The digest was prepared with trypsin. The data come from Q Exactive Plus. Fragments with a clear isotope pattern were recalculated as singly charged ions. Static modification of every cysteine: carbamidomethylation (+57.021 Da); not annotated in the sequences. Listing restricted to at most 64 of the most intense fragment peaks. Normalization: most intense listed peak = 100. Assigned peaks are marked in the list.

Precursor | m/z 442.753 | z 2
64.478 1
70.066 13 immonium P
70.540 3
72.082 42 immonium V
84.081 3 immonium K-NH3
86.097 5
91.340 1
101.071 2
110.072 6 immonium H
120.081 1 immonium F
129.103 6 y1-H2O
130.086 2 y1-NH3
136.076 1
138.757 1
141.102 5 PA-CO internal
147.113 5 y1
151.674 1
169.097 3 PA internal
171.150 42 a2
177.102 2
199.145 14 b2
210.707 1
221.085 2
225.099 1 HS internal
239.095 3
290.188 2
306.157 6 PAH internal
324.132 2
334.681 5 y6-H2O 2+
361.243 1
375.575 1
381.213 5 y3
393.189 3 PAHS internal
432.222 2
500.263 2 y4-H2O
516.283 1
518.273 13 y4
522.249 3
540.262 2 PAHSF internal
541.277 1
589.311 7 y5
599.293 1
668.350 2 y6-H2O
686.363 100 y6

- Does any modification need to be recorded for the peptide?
  No.

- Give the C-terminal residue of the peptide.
  K (lysine).

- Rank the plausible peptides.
  VVPAHSFK
Estimated confidence: 0.99

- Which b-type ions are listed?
  b2.